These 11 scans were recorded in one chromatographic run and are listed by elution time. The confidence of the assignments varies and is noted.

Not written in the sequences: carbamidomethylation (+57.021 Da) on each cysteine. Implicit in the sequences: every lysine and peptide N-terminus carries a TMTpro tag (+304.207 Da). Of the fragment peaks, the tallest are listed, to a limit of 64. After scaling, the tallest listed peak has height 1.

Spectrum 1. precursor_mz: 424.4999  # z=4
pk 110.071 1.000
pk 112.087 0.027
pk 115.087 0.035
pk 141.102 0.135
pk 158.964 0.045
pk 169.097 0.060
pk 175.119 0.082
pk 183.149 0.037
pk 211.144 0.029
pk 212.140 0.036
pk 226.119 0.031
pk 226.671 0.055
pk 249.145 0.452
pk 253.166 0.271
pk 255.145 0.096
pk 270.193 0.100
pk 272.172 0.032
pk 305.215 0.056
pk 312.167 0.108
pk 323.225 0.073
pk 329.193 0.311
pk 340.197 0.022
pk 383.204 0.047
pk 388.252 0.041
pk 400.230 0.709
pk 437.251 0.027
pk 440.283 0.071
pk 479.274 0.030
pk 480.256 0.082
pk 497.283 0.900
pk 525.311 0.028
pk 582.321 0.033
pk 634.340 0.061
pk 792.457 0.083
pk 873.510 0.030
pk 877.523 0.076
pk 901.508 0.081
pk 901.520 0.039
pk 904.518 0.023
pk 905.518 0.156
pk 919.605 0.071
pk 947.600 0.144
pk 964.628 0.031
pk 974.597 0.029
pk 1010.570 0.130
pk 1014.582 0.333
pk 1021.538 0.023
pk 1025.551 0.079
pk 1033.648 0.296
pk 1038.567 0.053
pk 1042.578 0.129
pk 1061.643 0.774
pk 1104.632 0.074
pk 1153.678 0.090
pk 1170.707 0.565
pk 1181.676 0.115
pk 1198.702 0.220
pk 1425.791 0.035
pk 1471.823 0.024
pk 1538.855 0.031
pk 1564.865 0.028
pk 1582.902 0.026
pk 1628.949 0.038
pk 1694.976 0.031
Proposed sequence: LRPLYNHPAGPR (almost certain)
What each peak is: imm H (110.071), imm R-17 (112.087), internal-PA-28 (141.102), internal-PA (169.097), y1 (175.119), internal-PL-28 (183.149), internal-PL (211.144), internal-PAG (226.119), y5^2 (249.145), y2-17 (255.145), y2 (272.172), cleaved tag (305.215), y3-17 (312.167), y3 (329.193), y4-17 (383.204), y4 (400.230), y5-17 (480.256), y5 (497.283), y6 (634.340), a5 (919.605), b5 (947.600), a6 (1033.648), b6 (1061.643), a7 (1170.707), b7-17 (1181.676), b7 (1198.702), p (1694.976)

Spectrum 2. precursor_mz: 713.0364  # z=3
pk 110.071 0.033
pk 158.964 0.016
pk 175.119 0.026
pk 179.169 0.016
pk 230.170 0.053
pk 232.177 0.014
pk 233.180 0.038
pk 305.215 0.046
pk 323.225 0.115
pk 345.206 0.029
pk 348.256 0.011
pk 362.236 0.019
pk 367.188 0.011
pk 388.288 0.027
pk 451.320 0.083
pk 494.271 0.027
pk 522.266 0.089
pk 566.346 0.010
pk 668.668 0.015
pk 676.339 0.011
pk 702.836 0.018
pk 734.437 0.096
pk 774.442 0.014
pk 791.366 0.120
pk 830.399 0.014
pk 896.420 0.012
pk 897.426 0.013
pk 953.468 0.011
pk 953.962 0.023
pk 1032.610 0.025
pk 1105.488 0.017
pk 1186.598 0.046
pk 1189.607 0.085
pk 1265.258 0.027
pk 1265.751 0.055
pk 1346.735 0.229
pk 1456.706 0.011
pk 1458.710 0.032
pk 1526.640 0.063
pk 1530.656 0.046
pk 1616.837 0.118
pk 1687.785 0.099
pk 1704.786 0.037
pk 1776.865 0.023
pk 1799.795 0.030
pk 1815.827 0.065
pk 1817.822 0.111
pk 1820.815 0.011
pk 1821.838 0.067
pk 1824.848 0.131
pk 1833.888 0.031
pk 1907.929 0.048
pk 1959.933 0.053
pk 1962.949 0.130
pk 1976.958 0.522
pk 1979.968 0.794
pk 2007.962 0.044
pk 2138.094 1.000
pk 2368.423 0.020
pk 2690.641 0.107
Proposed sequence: GCPGDGQEAARPADK (highly likely)
What each peak is: cleaved tag (305.215), b1 (362.236), y1 (451.320), a2 (494.271), b2 (522.266), y2 (566.346), b4 (676.339), y4 (734.437), b5 (791.366), y7 (1032.610), b8 (1105.488), y10 (1346.735)

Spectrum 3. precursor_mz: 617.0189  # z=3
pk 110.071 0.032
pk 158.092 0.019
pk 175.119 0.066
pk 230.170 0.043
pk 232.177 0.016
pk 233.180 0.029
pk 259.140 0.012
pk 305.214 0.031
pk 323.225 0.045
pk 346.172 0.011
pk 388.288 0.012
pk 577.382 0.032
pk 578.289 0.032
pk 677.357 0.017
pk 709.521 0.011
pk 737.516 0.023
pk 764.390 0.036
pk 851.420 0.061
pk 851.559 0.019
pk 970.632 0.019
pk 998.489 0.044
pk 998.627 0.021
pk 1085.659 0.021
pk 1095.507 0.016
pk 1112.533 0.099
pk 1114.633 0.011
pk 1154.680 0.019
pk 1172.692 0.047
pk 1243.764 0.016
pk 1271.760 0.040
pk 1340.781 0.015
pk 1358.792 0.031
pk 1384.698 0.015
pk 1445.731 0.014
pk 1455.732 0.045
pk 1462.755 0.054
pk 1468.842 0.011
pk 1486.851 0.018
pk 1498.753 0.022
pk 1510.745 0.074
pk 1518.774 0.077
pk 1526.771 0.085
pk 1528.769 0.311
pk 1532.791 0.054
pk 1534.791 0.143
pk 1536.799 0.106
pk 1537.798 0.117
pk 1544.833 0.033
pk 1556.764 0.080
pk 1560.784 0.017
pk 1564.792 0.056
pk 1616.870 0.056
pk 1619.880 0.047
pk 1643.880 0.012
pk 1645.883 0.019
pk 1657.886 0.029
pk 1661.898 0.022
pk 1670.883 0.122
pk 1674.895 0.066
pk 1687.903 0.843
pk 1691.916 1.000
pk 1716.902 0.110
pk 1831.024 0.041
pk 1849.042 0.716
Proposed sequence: KNFSSVSQSTR (highly likely)
What each peak is: y1-17 (158.092), y1 (175.119), y2-17 (259.140), cleaved tag (305.214), y3-17 (346.172), y5 (578.289), y6 (677.357), a1 (709.521), b1 (737.516), y7 (764.390), y8 (851.420), b2 (851.559), a3 (970.632), y9 (998.489), b3 (998.627), b4 (1085.659), y10-17 (1095.507), y10 (1112.533), b5-18 (1154.680), b5 (1172.692), a6 (1243.764), b6 (1271.760), b7-18 (1340.781), b7 (1358.792), b8-18 (1468.842), b8 (1486.851), p (1849.042)

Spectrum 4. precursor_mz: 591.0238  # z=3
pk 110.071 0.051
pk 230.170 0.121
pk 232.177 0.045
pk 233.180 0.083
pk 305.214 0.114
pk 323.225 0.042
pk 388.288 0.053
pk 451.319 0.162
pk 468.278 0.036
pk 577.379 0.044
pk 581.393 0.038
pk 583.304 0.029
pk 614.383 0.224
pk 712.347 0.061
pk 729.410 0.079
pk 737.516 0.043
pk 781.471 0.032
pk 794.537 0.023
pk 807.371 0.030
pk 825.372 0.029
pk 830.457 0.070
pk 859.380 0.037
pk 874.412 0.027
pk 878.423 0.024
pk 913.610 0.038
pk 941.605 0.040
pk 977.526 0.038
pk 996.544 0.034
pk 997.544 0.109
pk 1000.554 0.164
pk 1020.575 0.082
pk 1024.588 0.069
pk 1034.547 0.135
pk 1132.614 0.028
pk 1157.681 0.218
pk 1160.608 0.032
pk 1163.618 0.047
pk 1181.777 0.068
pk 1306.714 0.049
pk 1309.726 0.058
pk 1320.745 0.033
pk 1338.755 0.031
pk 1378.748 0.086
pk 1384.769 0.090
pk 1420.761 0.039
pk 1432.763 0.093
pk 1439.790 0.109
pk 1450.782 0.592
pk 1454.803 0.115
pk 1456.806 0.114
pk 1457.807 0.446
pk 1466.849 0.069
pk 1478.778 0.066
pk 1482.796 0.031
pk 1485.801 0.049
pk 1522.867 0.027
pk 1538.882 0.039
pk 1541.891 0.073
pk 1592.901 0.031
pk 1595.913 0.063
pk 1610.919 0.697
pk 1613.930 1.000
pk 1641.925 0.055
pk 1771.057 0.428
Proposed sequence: KGFTDYK (almost certain)
What each peak is: cleaved tag (305.214), y1 (451.319), y2 (614.383), y3 (729.410), b1 (737.516), b2 (794.537), y4 (830.457), a3 (913.610), b3 (941.605), y5 (977.526), y6 (1034.547), b5 (1157.681), b6 (1320.745), p (1771.057)

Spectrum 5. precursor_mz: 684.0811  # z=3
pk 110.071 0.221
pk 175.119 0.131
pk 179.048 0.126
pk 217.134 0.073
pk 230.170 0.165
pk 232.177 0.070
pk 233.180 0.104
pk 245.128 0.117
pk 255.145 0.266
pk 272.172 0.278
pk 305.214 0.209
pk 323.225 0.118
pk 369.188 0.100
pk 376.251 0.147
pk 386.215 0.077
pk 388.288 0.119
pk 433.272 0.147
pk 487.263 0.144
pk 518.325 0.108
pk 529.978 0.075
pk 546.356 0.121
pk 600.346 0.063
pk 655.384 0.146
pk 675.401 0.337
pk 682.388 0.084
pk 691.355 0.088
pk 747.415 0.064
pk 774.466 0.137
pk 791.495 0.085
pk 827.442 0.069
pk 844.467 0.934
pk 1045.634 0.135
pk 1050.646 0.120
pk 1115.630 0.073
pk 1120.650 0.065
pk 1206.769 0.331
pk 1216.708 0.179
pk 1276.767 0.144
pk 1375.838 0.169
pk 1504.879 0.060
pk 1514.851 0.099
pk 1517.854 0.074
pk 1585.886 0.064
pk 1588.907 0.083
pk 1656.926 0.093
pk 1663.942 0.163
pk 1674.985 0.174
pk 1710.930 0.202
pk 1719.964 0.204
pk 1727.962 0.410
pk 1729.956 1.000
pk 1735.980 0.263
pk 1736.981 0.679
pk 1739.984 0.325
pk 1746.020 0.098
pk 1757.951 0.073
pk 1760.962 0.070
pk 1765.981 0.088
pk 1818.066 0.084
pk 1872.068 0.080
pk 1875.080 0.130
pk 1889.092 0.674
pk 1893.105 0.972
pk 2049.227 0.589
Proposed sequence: AGLEVKPFITNPR (almost certain)
What each peak is: y1 (175.119), y2-17 (255.145), y2 (272.172), cleaved tag (305.214), y3-17 (369.188), b1 (376.251), y3 (386.215), b2 (433.272), y4 (487.263), b3 (546.356), y5 (600.346), b4 (675.401), y6 (747.415), b5 (774.466), y7-17 (827.442), y7 (844.467), b6 (1206.769), y8 (1276.767), y9 (1375.838), y10 (1504.879), y12 (1674.985)

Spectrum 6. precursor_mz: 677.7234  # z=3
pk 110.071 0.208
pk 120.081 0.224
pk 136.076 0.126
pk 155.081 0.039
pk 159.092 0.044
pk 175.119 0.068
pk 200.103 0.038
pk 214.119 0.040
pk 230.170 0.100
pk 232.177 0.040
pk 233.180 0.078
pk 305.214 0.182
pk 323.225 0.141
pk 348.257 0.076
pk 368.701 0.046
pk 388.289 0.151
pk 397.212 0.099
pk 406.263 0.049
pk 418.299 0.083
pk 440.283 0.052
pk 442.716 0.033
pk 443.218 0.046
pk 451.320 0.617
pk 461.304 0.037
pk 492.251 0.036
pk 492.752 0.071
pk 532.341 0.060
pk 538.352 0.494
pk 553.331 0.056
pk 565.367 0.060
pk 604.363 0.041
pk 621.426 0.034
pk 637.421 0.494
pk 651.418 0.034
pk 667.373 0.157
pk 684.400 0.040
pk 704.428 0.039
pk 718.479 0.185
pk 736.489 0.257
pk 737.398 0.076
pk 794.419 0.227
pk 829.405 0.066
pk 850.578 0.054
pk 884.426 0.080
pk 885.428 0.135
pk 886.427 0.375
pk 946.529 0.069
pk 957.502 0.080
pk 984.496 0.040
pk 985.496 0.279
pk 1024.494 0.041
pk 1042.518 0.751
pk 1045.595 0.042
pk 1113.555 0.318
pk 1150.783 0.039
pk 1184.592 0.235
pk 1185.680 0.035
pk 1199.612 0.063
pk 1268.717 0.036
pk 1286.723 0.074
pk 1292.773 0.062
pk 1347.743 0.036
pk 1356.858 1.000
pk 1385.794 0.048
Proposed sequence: TFNCGVGAALVVSK (almost certain)
What each peak is: imm F (120.081), internal-GAA (200.103), internal-GVG (214.119), cleaved tag (305.214), b1 (406.263), y1 (451.320), y2 (538.352), b2 (553.331), y9-18^2 (565.367), y3 (637.421), b3 (667.373), y4-18 (718.479), y4 (736.489), b5 (884.426)

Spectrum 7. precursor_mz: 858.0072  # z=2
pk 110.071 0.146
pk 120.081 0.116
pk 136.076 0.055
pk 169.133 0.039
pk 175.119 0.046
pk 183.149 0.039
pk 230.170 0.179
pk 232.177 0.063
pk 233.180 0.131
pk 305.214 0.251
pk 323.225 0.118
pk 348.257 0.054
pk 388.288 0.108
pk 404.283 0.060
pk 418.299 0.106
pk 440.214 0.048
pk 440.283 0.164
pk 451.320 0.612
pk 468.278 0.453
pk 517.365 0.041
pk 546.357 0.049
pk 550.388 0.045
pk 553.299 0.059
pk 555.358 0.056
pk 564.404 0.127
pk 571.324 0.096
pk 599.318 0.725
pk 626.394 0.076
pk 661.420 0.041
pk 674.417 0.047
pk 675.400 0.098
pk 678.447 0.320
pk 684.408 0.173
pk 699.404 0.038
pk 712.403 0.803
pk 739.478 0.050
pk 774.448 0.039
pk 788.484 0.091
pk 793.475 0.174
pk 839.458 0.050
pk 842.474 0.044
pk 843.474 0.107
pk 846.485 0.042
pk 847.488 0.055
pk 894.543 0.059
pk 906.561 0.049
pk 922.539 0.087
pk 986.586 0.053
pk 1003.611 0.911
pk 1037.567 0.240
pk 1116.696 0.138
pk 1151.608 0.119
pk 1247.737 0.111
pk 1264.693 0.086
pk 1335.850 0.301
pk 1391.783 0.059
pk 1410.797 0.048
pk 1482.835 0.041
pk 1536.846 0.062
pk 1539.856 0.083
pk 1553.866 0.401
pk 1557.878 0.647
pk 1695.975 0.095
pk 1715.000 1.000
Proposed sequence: YMLPLDNLK (almost certain)
What each peak is: imm Y (136.076), cleaved tag (305.214), internal-PLDN (440.214), a1 (440.283), y1 (451.320), b1 (468.278), internal-PLDNL (553.299), y2 (564.404), a2 (571.324), b2 (599.318), y3-17 (661.420), y3 (678.447), a3 (684.408), b3 (712.403), y4 (793.475), a5 (894.543), y5 (906.561), b5 (922.539), y6-17 (986.586), y6 (1003.611), b6 (1037.567), y7 (1116.696), b7 (1151.608), y8 (1247.737), b8 (1264.693), p (1715.000)

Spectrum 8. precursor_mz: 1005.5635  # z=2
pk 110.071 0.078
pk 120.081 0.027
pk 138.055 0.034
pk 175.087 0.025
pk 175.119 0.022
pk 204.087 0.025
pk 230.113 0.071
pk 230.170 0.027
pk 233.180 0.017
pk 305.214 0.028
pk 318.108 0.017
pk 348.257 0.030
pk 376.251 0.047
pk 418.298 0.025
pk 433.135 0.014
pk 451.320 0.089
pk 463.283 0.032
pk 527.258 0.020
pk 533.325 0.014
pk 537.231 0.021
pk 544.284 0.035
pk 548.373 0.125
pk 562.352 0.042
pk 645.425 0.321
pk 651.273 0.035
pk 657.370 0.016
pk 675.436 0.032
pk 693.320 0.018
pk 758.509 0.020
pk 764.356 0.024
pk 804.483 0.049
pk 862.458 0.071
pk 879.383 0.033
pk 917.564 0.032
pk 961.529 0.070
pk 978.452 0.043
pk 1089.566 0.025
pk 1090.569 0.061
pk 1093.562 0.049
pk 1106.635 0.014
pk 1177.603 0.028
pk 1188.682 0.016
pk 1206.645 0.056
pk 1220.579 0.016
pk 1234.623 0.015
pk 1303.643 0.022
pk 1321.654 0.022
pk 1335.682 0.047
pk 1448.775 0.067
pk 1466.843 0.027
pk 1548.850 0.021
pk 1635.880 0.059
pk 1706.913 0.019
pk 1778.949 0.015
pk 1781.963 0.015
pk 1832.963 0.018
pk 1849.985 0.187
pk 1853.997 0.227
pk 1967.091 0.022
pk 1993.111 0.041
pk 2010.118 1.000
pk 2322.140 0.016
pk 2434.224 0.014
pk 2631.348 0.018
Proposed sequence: ASVLELSTTFLPQGSR (almost certain)
What each peak is: imm F (120.081), y1 (175.119), cleaved tag (305.214), a1 (348.257), b1 (376.251), b2 (463.283), y5-17 (527.258), y5 (544.284), b3 (562.352), y6 (657.370), b4 (675.436), b5 (804.483), b6 (917.564), y10 (1093.562), b9-18 (1188.682), y11 (1206.645), y12 (1335.682), y13 (1448.775), b11 (1466.843), p (2010.118)

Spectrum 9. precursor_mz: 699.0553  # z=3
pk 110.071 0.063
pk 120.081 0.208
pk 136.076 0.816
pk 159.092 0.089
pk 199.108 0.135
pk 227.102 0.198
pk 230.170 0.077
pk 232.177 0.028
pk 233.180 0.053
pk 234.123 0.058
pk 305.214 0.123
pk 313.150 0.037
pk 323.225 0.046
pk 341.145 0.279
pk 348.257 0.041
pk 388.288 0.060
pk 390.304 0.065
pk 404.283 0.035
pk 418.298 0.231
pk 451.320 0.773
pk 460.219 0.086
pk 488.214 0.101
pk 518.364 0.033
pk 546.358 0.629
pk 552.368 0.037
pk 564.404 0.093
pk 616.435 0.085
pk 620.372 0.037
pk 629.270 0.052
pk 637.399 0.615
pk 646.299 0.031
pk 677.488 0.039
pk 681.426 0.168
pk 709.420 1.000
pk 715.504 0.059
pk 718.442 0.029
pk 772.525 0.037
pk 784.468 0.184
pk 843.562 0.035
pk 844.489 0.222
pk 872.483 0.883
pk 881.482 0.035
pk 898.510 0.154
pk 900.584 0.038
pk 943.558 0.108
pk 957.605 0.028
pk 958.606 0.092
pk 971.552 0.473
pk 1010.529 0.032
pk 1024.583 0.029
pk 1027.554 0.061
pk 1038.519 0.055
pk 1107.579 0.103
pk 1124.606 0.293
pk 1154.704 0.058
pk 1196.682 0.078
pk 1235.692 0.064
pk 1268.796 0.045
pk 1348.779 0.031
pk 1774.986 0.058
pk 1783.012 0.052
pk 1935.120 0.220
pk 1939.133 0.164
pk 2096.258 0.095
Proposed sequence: LQYYVPENFWK (almost certain)
What each peak is: imm F (120.081), imm Y (136.076), imm W (159.092), internal-PE-28 (199.108), internal-PE (227.102), cleaved tag (305.214), internal-PEN (341.145), a1 (390.304), b1 (418.298), y1 (451.320), internal-PENF (488.214), a2 (518.364), b2 (546.358), y2-17 (620.372), y2 (637.399), a3 (681.426), b3 (709.420), y3 (784.468), a4 (844.489), b4 (872.483), y4-17 (881.482), y4 (898.510), a5 (943.558), b5 (971.552), y5-17 (1010.529), y5 (1027.554), y6-17 (1107.579), y6 (1124.606)

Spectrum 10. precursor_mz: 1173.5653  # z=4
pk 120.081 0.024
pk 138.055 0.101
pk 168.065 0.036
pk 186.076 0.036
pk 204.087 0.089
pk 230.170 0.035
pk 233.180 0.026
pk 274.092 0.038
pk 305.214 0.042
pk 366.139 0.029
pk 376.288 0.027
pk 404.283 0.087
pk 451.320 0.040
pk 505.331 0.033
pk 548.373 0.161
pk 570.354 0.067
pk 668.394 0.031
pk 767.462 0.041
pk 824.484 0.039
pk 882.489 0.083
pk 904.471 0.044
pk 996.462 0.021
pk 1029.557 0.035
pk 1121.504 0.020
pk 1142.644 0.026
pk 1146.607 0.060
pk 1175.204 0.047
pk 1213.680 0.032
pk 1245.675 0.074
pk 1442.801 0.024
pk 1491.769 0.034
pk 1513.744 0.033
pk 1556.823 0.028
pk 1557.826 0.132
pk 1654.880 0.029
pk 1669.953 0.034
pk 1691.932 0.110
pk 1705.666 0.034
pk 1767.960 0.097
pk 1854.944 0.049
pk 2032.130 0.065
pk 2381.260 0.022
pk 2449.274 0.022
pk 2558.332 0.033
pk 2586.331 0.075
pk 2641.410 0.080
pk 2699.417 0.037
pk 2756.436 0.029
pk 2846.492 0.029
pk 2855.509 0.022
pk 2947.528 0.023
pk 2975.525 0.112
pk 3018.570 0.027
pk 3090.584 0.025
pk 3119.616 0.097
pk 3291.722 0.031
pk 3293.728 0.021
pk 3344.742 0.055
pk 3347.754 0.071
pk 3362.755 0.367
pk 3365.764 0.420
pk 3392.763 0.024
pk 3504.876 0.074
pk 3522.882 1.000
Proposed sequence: RGQEELEVPVDPLPSSPAQEALDLLFCCDSTEEASSSPAR (about even)
What each peak is: imm F (120.081), cleaved tag (305.214), b5 (904.471), y11 (1121.504), b7 (1146.607), b8 (1245.675), b11 (1556.823)

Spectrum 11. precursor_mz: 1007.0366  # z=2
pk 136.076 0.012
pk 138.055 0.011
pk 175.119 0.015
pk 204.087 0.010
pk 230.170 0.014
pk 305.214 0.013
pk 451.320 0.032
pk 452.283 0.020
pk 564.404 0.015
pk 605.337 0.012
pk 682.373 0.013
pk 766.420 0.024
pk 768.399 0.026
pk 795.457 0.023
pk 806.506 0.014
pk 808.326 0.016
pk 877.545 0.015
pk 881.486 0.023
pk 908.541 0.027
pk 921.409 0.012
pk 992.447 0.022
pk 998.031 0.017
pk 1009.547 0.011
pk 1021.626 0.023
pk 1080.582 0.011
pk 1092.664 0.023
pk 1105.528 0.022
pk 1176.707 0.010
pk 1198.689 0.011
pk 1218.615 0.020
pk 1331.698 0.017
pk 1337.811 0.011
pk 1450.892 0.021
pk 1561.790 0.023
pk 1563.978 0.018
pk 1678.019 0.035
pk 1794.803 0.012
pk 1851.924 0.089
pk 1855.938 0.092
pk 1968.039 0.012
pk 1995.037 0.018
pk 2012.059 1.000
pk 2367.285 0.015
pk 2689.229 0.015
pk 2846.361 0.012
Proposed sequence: FTELLLAITNCEER (almost certain)
What each peak is: y1 (175.119), cleaved tag (305.214), b1 (452.283), b3 (682.373), b4 (795.457), y6 (808.326), b5 (908.541), y7 (921.409), y8 (992.447), p-18^2 (998.031), b6 (1021.626), b7 (1092.664), y9 (1105.528), y10 (1218.615), y11 (1331.698), y13 (1561.790)

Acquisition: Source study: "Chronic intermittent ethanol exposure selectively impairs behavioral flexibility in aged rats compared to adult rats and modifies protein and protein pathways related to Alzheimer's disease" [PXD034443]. The analysed material came from Rattus norvegicus. Experimental condition: material: hippocampus; time: aged (70 weeks old at start); tmt mix: ethanol gavage and water gavage rats; fraction: 16. The protease used was trypsin. Measurements were performed with Q Exactive HF as the instrument.